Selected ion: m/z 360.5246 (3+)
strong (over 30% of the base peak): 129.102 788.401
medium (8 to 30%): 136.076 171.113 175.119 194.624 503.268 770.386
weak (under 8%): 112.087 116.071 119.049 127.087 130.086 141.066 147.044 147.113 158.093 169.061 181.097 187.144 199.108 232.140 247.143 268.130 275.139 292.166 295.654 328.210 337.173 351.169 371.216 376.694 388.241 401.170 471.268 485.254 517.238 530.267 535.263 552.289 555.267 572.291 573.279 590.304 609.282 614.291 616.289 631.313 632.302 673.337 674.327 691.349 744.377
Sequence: KYGRGDIDR (prob. 70%); or none of these (prob. 30%)
Neutral mass: 1078.552 Da
Matched peaks: 175.119 is y1 | 788.401 is y7 | 292.166 is b2 | 158.093 is y1-NH3 | 770.386 is y7-H2O | 275.139 is b2-NH3 | 401.170 is internal GDID | 112.087 is imm. R-NH3 | 136.076 is imm. Y

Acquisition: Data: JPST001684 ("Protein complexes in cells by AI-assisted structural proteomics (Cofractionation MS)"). The sample is from Bacillus subtilis subsp. subtilis str. 168. Recorded for this sample: strain: 168. Proteins were digested with trypsin. Acquisition instrument: Q Exactive.